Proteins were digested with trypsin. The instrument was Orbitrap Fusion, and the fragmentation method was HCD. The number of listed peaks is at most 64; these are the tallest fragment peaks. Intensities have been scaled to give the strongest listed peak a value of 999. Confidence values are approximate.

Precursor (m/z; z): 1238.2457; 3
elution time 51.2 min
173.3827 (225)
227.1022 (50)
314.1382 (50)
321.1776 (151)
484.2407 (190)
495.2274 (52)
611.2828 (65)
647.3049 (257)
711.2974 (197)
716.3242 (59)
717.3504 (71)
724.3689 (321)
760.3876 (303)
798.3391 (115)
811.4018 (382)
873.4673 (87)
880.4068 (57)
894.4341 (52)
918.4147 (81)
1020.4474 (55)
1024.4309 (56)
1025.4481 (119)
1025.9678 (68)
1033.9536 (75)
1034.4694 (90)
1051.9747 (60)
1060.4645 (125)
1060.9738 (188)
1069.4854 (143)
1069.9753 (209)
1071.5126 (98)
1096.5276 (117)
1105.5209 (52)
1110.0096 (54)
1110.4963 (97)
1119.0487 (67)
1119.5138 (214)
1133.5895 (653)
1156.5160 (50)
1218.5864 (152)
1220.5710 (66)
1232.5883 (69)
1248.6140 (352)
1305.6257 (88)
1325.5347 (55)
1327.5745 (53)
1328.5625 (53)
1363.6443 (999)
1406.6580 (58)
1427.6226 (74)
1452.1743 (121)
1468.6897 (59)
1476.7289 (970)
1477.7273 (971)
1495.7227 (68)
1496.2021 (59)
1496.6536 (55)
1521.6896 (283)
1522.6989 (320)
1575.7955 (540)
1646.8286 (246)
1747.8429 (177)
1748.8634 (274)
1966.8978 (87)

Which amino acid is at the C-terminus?
The residue is lysine (K).

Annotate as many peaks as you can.
227.1022	internal PE
321.1776	y3
484.2407	y4
495.2274	internal SPYF
611.2828	b5
647.3049	y5
711.2974	internal PYFSTD
724.3689	b6
760.3876	y6
811.4018	b7
873.4673	y7
1025.4481	b18-NH3 2+
1033.9536	b18 2+
1060.4645	b19-H2O 2+
1060.9738	b19-H2O 2+ iso1
1069.4854	b19 2+
1071.5126	b9
1096.5276	y19 2+
1110.0096	b20-H2O 2+
1110.4963	b20-NH3 2+
1133.5895	y9
1218.5864	b10
1248.6140	y10
1305.6257	b11
1363.6443	y11
1406.6580	b12
1476.7289	y12
1477.7273	y12 iso1
1521.6896	b13
1522.6989	b13 iso1
1575.7955	y13
1646.8286	y14

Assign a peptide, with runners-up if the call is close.
FDKGYISPYFSTDPESMTAVLDDPYILYYSSK
Estimated probability: 99%